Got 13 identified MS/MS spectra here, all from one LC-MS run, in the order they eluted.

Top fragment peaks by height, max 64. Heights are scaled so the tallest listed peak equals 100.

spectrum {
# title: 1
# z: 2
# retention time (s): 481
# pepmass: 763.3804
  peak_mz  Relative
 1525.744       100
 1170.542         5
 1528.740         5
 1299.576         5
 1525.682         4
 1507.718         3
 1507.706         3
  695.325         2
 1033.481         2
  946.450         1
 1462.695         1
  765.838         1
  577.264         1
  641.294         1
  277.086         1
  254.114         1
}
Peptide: IIEHSDVENENVK (90%)
Modified residues: none
Molecular formula: C64H104N18O25
Matched peaks: 946.450: y8 | 1033.481: y9 +S | 1170.542: y10 +H | 1299.576: y11 +E | 577.264: y10-NH3^2 | 641.294: y11-H2O^2 | 1525.744: precursor

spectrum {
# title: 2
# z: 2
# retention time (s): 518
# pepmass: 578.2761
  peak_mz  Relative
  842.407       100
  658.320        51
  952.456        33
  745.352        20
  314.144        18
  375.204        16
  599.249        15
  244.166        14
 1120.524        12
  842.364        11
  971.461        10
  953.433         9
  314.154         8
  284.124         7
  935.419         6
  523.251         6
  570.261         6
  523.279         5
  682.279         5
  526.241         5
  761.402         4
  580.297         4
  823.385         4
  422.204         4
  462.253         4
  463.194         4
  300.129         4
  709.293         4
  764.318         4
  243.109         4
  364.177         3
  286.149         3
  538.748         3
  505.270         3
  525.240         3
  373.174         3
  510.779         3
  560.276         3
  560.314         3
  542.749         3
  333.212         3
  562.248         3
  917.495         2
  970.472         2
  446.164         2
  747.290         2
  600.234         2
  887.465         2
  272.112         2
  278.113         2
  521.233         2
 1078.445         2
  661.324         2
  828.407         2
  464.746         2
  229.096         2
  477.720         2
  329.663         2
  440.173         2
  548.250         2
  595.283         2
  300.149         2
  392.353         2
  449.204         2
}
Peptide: ANQPSPGEMPK (99%)
Modified residues: none
Molecular formula: C48H78N14O17S
Matched peaks: 244.166: y2 +PK | 375.204: y3 +M | 658.320: y6 +PGE | 329.663: y6^2 | 745.352: y7 +S | 373.174: y7^2 | 842.407: y8 +P | 970.472: y9 +Q | 542.749: y10^2 +N | 314.144: b3 +ANQ | 595.283: b6 +PSP | 364.177: y7-H2O^2 | 952.456: y9-H2O | 953.433: y9-NH3 | 764.318: b8-NH3 | 286.149: a3 | 243.109: int(NQ) | 284.124: int(PGE) | 599.249: int(PSPGEM)

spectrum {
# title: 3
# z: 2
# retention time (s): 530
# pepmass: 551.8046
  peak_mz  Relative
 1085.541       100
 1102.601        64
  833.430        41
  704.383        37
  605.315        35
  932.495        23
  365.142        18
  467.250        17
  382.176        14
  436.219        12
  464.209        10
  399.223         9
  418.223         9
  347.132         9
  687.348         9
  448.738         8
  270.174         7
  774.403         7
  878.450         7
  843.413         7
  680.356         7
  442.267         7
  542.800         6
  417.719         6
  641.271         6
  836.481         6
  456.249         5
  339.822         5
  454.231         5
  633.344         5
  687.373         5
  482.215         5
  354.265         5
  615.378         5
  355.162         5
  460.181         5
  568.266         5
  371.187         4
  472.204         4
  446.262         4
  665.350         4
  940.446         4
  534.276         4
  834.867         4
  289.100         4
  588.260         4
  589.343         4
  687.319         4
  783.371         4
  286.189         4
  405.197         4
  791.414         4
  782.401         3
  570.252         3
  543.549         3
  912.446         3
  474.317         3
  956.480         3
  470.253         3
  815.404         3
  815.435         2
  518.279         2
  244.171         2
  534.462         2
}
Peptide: AVVEAC[+57.0215]GLKR (99%)
Modified residues: carbamidomethylation on C6
Molecular formula: C46H83N15O14S
Matched peaks: 633.344: y5 | 704.383: y6 +A | 833.430: y7 +E | 932.495: y8 +V | 399.223: b4 | 470.253: b5 +A | 687.319: b7 +C[+57.0215]G | 286.189: y2-NH3 | 687.373: y6-NH3 | 815.404: y7-H2O | 782.401: b8-H2O | 442.267: a5 | 542.800: precursor-H2O^2 | 1102.601: precursor
Probable second peptide in the scan: QPSSVSIEEK [z=2] - 405.197: y3 | 518.279: y4 | 605.315: y5 | 791.414: y7

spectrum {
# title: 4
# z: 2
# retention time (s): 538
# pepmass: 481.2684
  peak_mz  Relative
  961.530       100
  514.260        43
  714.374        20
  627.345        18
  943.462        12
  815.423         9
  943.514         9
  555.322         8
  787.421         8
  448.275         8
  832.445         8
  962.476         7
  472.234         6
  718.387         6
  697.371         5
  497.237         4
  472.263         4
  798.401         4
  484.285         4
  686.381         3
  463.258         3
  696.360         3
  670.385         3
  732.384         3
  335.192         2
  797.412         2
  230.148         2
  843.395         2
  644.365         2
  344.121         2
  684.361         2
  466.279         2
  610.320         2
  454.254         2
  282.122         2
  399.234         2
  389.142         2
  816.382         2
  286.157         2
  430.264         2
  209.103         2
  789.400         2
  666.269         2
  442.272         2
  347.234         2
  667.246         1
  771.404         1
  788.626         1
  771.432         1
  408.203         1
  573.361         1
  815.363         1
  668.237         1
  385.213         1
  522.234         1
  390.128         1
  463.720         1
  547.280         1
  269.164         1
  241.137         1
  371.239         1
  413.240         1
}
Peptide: RELDLSTK (99%)
Modified residues: none
Molecular formula: C40H72N12O15
Matched peaks: 335.192: y3 +STK | 448.275: y4 +L | 399.234: b3 +REL | 514.260: b4 +D | 627.345: b5 +L | 714.374: b6 +S | 815.423: b7 +T | 230.148: y2-H2O | 430.264: y4-H2O | 787.421: y7-H2O | 497.237: b4-NH3 | 610.320: b5-NH3 | 696.360: b6-H2O | 797.412: b7-H2O | 798.401: b7-NH3 | 371.239: a3 | 686.381: a6 | 472.263: precursor-H2O^2 | 961.530: precursor

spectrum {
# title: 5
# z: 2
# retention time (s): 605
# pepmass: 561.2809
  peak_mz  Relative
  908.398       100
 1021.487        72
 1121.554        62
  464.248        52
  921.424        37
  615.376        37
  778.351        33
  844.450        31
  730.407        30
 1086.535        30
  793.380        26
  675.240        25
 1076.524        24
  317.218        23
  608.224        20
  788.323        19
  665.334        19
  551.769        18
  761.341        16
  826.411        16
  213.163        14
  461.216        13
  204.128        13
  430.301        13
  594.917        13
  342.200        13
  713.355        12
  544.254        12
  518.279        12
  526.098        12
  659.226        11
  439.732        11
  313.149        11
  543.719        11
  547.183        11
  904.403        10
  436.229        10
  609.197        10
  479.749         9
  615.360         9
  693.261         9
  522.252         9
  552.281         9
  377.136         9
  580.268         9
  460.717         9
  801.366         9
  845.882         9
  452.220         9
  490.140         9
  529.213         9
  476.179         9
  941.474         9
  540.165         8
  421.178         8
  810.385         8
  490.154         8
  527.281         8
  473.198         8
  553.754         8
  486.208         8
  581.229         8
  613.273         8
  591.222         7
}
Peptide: YNNDGQLIGK (99%)
Modified residues: none
Molecular formula: C48H76N14O17
Matched peaks: 317.218: y3 +IGK | 430.301: y4 +L | 615.376: y6 +GQ | 730.407: y7 +D | 844.450: y8 +N | 479.749: y9^2 +N | 941.474: y9-NH3 | 490.154: b4-NH3 | 675.240: b6-NH3 | 788.323: b7-NH3 | 552.281: precursor-H2O^2 | 1121.554: precursor

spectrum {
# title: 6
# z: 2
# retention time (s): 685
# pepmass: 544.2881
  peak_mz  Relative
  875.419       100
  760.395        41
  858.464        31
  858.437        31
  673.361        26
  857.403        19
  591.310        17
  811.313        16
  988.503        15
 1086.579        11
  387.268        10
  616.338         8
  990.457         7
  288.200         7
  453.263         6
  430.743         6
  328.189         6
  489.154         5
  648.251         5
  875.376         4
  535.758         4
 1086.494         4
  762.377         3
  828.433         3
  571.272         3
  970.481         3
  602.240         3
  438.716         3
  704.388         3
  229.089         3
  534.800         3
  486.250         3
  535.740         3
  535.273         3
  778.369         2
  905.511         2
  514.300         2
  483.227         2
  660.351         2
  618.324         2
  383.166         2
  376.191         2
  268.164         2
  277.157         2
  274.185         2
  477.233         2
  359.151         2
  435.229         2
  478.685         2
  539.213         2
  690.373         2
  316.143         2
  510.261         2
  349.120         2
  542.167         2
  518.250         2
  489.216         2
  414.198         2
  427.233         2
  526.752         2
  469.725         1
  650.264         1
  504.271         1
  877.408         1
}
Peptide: VIDSGNDLVR (99%)
Modified residues: none
Molecular formula: C45H78N14O17
Matched peaks: 274.185: y2 +VR | 387.268: y3 +L | 616.338: y5 +ND | 673.361: y6 +G | 760.395: y7 +S | 875.419: y8 +D | 988.503: y9 +I | 328.189: b3 +VID | 857.403: y8-H2O | 970.481: y9-H2O | 486.250: y9-NH3^2

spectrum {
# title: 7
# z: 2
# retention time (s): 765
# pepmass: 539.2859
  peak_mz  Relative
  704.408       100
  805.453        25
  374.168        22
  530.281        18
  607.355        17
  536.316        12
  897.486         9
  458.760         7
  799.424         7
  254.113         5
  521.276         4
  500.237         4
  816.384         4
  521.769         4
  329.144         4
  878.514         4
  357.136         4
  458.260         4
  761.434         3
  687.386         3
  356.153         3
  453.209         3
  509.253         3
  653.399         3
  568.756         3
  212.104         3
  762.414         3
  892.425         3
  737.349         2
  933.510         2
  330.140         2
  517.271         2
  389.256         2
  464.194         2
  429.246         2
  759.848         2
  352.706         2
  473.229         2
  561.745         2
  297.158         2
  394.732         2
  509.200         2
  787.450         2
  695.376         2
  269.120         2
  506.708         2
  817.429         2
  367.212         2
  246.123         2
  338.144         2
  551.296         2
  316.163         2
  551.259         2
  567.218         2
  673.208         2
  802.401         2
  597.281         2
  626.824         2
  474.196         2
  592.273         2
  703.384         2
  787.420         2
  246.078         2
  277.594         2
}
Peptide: GSQTPAFITR (99%)
Modified residues: none
Molecular formula: C47H76N14O15
Matched peaks: 389.256: y3 +ITR | 536.316: y4 +F | 607.355: y5 +A | 704.408: y6 +P | 352.706: y6^2 | 805.453: y7 +T | 933.510: y8 +Q | 374.168: b4 | 802.401: b8 | 687.386: y6-NH3 | 787.450: y7-H2O | 458.260: y8-H2O^2 | 356.153: b4-H2O | 357.136: b4-NH3 | 453.209: b5-H2O | 530.281: precursor-H2O^2 | 316.163: int(PAF) | 429.246: int(PAFI)

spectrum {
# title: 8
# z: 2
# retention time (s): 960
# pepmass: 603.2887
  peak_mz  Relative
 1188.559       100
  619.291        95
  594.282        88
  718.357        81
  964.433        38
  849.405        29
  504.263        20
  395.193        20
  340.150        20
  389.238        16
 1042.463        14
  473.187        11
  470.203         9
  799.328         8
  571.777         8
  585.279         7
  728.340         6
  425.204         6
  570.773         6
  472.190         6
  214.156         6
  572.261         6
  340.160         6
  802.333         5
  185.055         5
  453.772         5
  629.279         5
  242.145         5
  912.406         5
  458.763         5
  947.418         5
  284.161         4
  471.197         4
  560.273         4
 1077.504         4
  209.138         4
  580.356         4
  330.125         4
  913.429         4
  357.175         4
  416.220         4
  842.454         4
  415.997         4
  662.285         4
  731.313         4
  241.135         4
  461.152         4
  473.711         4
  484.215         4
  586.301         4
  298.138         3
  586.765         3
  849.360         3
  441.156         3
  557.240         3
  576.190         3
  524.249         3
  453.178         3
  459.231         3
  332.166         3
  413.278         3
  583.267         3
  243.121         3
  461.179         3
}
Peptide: QLDMVDDLEK (99%)
Modified residues: none
Molecular formula: C50H84N12O20S
Matched peaks: 389.238: y3 +LEK | 504.263: y4 +D | 619.291: y5 +D | 718.357: y6 +V | 849.405: y7 +M | 425.204: y7^2 | 964.433: y8 +D | 1077.504: y9 +L | 242.145: b2 +QL | 357.175: b3 +D | 473.711: y8-H2O^2 | 340.150: b3-NH3 | 470.203: b4-H2O | 471.197: b4-NH3 | 799.328: b7-H2O | 912.406: b8-H2O | 214.156: a2 | 594.282: precursor-H2O^2 | 330.125: int(VDD) | 473.187: int(DDLE)

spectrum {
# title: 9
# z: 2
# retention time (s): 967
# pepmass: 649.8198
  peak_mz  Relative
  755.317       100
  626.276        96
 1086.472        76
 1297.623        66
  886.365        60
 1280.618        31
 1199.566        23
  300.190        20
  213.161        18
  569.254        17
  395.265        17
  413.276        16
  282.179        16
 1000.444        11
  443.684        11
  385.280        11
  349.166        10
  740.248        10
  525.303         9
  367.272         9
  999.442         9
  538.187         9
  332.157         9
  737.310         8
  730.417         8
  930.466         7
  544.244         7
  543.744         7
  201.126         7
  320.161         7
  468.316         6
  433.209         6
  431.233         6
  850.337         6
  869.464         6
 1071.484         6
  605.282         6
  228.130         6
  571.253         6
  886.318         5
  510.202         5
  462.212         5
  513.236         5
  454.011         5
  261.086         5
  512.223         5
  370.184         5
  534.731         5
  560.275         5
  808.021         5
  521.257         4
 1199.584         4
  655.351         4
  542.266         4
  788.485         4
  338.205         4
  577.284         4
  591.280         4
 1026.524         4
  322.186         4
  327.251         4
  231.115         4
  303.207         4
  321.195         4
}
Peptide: VLSLMEGGYSDK (99%)
Modified residues: none
Molecular formula: C56H91N13O20S
Matched peaks: 349.166: y3 +SDK | 569.254: y5 +GY | 626.276: y6 +G | 755.317: y7 +E | 886.365: y8 +M | 443.684: y8^2 | 999.442: y9 +L | 1086.472: y10 +S | 543.744: y10^2 | 1199.566: y11 +L | 213.161: b2 +VL | 300.190: b3 +S | 413.276: b4 +L | 737.310: y7-H2O | 534.731: y10-H2O^2 | 591.280: y11-H2O^2 | 282.179: b3-H2O | 395.265: b4-H2O | 655.351: b6-H2O | 385.280: a4 | 544.244: y10^2 isotope | 1000.444: y9 isotope

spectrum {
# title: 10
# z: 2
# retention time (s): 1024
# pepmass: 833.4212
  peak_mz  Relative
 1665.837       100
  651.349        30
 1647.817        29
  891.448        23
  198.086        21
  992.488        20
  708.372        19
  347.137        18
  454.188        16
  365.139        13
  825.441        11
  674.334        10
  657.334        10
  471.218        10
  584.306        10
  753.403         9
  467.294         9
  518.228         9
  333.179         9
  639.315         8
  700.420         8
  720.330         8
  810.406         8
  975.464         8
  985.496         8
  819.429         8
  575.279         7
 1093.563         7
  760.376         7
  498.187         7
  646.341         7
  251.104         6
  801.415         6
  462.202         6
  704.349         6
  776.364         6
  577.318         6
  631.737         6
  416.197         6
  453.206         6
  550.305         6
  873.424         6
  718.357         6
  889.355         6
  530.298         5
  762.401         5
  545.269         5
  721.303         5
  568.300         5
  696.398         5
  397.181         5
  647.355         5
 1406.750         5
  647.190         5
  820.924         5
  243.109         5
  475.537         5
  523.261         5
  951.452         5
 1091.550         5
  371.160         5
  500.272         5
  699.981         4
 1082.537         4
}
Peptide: YSNPLVTEVDSSNLK (99%)
Modified residues: none
Molecular formula: C72H116N18O27
Matched peaks: 762.401: y7 | 891.448: y8 +E | 992.488: y9 +T | 1091.550: y10 +V | 651.349: y12^2 +PL | 708.372: y13^2 +N | 251.104: b2 +YS | 365.139: b3 +N | 462.202: b4 +P | 575.279: b5 +L | 530.298: y5-H2O | 873.424: y8-H2O | 975.464: y9-NH3 | 347.137: b3-H2O | 657.334: b6-NH3 | 985.496: b9-H2O | 1665.837: precursor

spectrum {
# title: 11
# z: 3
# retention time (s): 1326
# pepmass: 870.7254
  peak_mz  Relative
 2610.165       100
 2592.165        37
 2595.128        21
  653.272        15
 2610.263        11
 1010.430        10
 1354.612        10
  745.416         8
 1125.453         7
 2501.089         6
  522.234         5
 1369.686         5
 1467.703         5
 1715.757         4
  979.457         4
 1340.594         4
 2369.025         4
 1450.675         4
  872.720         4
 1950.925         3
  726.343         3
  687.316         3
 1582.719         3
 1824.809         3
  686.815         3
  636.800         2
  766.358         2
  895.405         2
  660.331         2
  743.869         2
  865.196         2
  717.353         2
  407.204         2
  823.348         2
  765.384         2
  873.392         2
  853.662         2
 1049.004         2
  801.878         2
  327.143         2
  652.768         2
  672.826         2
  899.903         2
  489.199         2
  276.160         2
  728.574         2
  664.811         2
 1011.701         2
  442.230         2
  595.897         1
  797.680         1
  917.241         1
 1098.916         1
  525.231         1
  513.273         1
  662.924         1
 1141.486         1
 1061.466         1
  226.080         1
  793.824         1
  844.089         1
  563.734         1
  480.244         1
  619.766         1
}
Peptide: QIGGWEDKDELTLDDELMDMTR (90%)
Modified residues: none
Molecular formula: C109H172N28O42S2
Matched peaks: 407.204: y3 +MTR | 522.234: y4 +D | 653.272: y5 +M | 327.143: y5^2 | 766.358: y6 +L | 895.405: y7 +E | 1010.430: y8 +D | 1125.453: y9 +D | 619.766: y10^2 +L | 1824.809: y15 | 2369.025: y20 | 686.815: b12^2 | 1715.757: b15 +LDD | 979.457: b17^2 +EL | 1141.486: b10-NH3 | 1354.612: b12-H2O | 1467.703: b13-H2O | 1582.719: b14-H2O | 2610.165: precursor | 489.199: int(DELM) | 687.316: b12^2 isotope

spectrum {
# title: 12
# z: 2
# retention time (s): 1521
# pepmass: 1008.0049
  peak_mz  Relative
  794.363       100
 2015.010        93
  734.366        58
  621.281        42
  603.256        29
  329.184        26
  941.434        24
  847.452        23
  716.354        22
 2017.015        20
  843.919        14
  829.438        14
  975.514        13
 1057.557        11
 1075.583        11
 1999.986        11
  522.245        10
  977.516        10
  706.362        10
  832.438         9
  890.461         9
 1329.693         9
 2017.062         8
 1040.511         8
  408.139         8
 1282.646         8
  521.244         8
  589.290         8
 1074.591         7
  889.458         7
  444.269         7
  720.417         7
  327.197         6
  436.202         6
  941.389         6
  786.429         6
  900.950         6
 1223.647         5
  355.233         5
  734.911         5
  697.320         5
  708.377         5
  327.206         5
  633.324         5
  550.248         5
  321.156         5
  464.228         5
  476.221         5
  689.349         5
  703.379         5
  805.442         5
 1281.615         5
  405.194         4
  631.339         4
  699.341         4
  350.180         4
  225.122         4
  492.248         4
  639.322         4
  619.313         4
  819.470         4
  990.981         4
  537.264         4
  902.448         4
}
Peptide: TLNYEILQVFPFNSDSK (99%)
Modified residues: none
Molecular formula: C93H139N21O29
Matched peaks: 436.202: y4 | 550.248: y5 +N | 697.320: y6 +F | 794.363: y7 +P | 941.434: y8 +F | 1040.511: y9 +V | 843.919: y14^2 | 900.950: y15^2 +N | 329.184: b3 +TLN | 492.248: b4 +Y | 621.281: b5 +E | 734.366: b6 +I | 847.452: b7 +L | 975.514: b8 +Q | 1074.591: b9 +V | 689.349: y12-NH3^2 | 716.354: b6-H2O | 829.438: b7-H2O | 1057.557: b9-NH3 | 2015.010: precursor | 355.233: int(ILQ)

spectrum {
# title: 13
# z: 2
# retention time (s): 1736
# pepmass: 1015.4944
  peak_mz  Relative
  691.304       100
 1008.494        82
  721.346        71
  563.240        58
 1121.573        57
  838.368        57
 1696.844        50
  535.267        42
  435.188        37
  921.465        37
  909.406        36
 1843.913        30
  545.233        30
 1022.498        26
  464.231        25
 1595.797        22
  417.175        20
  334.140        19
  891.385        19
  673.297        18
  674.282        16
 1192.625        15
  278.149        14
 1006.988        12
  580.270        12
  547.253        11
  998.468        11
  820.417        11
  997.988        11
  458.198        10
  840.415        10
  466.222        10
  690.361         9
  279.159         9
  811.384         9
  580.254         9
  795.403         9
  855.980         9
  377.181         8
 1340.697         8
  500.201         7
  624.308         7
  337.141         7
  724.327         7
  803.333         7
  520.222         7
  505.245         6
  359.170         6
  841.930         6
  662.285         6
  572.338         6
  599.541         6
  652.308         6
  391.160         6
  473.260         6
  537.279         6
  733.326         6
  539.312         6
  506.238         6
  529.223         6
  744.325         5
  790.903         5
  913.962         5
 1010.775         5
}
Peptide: DAFTQQFAISTVWAWMK (99%)
Modified residues: none
Molecular formula: C96H136N22O25S
Matched peaks: 278.149: y2 +MK | 464.231: y3 +W | 535.267: y4 +A | 721.346: y5 +W | 820.417: y6 +V | 921.465: y7 +T | 1008.494: y8 +S | 1121.573: y9 +I | 1192.625: y10 +A | 1595.797: y13 +QQF | 1696.844: y14 +T | 1843.913: y15 +F | 334.140: b3 +DAF | 435.188: b4 +T | 563.240: b5 +Q | 691.304: b6 +Q | 838.368: b7 +F | 909.406: b8 +A | 1022.498: b9 +I | 840.415: y14-NH3^2 | 913.962: y15-NH3^2 | 417.175: b4-H2O | 545.233: b5-H2O | 673.297: b6-H2O | 674.282: b6-NH3 | 891.385: b8-H2O | 1006.988: precursor-NH3^2 | 359.170: int(FTQ-H2O) | 377.181: int(FTQ)

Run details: Organism(s): Saccharomyces cerevisiae. Sample details: strain: BY4741; material: isolated vacuoles; genotype: vps35 deletion; time: stationary phase. Enzyme used for proteolysis: trypsin. Spectra from timsTOF Pro.